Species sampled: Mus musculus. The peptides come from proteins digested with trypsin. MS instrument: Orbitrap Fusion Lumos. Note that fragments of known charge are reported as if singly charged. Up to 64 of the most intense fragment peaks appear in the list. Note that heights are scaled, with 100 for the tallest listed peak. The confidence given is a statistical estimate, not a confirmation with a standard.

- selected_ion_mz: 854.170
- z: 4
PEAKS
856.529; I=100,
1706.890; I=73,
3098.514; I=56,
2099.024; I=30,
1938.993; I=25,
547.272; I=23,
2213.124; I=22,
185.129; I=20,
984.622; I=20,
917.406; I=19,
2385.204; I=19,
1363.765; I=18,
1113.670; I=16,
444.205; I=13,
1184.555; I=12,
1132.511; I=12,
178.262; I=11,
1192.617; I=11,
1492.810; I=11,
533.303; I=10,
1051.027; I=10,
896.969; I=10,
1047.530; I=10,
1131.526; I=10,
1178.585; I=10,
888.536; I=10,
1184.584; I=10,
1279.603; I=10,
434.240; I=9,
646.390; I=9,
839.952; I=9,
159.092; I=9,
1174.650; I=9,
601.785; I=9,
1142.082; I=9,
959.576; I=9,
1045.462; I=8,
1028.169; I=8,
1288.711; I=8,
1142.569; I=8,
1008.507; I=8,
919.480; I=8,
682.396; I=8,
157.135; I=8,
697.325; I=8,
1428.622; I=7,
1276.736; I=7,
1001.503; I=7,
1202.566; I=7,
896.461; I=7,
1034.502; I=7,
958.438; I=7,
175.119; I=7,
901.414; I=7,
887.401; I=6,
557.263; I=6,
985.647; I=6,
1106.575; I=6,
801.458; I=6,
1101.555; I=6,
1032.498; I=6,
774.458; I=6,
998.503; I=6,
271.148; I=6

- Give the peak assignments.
  175.119 (y1 +R), 434.240 (y4 +TAS), 533.303 (y5 +V), 646.390 (y6 +L), 856.529 (y8 +PI), 984.622 (y9 +K), 1113.670 (y10 +E), 1276.736 (y11 +Y), 1363.765 (y12 +S), 682.396 (y12(2+)), 1492.810 (y13 +E), 896.461 (y16(2+) +NNA), 1938.993 (y17 +F), 2099.024 (y18 +C[Carbamidomethyl]), 1106.575 (y19(2+) +L), 1142.082 (y20(2+) +A), 1192.617 (y21(2+) +T), 3098.514 (y27), 185.129 (b2 +IA), 917.406 (b8), 1131.526 (b10 +IT), 1202.566 (b11 +A), 601.785 (b11(2+)), 557.263 (b10-H2O(2+)), 1184.555 (b11-H2O), 157.135 (a2), 896.969 (y16(2+)+i)

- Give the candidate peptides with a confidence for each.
  IAMPHDDHITALC[Carbamidomethyl]FNNAESYEKPILVTASR
Chance of being right: 99%
Other possibilities: none found

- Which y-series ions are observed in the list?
  y1, y4, y5, y6, y8, y9, y10, y11, y12, y13, y16, y17, y18, y19, y20, y21 and y27.

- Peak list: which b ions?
  b2, b8, b10 and b11.

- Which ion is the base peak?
  That's y8 at m/z 856.529, in other words the last 8 residues (PILVTASR), charge 1+.

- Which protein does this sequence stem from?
  WD repeat-containing protein 75 (Wdr75, Q3U821), residues 436 to 465.